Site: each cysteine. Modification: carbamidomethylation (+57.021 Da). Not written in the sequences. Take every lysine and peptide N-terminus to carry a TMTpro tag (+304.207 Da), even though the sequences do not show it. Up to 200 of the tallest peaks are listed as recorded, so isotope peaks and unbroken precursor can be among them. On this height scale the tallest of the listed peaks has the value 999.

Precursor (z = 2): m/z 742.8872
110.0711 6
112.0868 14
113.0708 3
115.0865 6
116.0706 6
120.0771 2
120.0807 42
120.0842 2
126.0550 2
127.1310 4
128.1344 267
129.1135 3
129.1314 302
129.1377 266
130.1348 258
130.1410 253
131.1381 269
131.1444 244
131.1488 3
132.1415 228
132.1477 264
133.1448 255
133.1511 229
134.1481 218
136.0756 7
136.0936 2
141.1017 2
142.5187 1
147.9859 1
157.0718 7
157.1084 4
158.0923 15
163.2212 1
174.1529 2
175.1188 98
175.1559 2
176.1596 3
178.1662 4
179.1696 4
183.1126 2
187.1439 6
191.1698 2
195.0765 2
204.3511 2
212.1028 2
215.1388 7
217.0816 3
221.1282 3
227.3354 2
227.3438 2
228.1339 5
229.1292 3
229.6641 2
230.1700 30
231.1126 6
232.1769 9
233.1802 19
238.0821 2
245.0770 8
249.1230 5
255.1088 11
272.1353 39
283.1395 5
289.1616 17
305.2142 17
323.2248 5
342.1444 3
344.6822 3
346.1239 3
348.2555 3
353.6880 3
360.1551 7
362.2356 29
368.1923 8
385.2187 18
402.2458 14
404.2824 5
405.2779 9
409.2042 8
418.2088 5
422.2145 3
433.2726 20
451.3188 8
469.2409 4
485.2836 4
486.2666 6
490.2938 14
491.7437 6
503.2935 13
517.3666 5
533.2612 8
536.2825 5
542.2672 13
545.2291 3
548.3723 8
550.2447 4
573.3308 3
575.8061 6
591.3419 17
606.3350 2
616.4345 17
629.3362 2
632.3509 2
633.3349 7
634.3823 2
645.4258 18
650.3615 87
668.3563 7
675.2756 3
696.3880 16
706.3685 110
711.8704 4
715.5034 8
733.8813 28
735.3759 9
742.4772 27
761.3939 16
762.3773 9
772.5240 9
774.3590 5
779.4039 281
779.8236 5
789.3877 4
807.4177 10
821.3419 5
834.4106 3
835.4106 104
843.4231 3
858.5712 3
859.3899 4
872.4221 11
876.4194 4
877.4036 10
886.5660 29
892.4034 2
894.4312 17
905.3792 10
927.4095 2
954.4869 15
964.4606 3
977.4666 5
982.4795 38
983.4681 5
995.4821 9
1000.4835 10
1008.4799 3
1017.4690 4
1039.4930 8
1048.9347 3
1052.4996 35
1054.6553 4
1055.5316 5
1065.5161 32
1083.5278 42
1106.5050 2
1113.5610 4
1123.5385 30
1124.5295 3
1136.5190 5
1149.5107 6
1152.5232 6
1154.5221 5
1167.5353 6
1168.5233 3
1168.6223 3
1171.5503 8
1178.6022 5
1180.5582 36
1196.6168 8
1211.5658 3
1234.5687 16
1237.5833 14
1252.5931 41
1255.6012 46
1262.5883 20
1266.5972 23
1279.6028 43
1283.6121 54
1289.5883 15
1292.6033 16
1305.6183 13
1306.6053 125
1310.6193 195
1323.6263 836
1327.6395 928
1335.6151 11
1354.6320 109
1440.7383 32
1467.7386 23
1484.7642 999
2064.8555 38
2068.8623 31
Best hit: GAGTDEFTLNR (confidence 99%)
PTMs: only the fixed ones; Theoretical neutral mass: 1483.7592 Da; Error: +0.5 ppm; Share of listed intensity explained: 62%; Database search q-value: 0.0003; Source protein: Annexin A3 (Anxa3, P14669); Residues: 265-275; Protein's organism: Rattus norvegicus; Observed mass: 1483.760 Da; Order taken from the database: none
Matched peaks:
- y(1), 175.1188
- y(2), 289.1616
- y(3), 402.2458
- y(4), 503.2935
- y(5), 650.3615
- y(6), 779.4039
- y(7), 894.4312
- y(8), 995.4821
- y(9), 1052.4996
- y(10), 1123.5385
- b(1), 362.2356
- b(2), 433.2726
- b(3), 490.2938
- b(4), 591.3419
- b(5), 706.3685
- b(6), 835.4106
- b(7), 982.4795
- b(8), 1083.5278
- b(9), 1196.6168
- y(1)-H2O, 157.1084
- y(1)-NH3, 158.0923
- y(2)-NH3, 272.1353
- y(3)-NH3, 385.2187
- y(4)-H2O, 485.2836
- y(4)-NH3, 486.2666
- y(5)-H2O, 632.3509
- y(5)-NH3, 633.3349
- y(6)-H2O, 761.3939
- y(6)-NH3, 762.3773
- y(7)-H2O, 876.4194
- y(7)-NH3, 877.4036
- y(8)-H2O, 977.4666
- y(10)-NH3, 1106.5050
- b(4)-H2O, 573.3308
- b(7)-H2O, 964.4606
- b(8)-H2O, 1065.5161
- b(9)-H2O, 1178.6022
- a(2), 405.2779
- a(6), 807.4177
- a(7), 954.4869
- a(8), 1055.5316
- a(9), 1168.6223
- precursor-H2O++, 733.8813
- precursor, 1484.7642
- int(TDE), 346.1239
- immonium R-NH3, 112.0868
- immonium F, 120.0807
- immonium R, 129.1135
- whole tag, 305.2142
- reporter ion, 127.1310
- reporter ion, 128.1344
- reporter ion, 129.1314
- reporter ion, 129.1377
- reporter ion, 130.1348
- reporter ion, 130.1410
- reporter ion, 131.1381
- reporter ion, 131.1444
- reporter ion, 131.1488
- reporter ion, 132.1415
- reporter ion, 132.1477
- reporter ion, 133.1448
- reporter ion, 133.1511
- reporter ion, 134.1481
Likely interfering peptide: EVYM[Oxidation]GNVIQGGEGQAPTR, 3+, precursor 742.71. Ions: y(6) 629.3362, b(3) 696.3880, b(4) 843.4231, y(9) 872.4221, y(10) 1000.4835, b(7) 1113.5610

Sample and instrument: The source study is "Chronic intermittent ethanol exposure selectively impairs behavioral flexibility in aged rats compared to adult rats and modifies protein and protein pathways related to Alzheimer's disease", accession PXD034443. Sample from Rattus norvegicus. The sample: material: hippocampus; time: aged (70 weeks old at start); tmt mix: ethanol gavage and water gavage rats; fraction: 15. The enzyme used for digestion was trypsin. For these measurements the instrument was Q Exactive HF.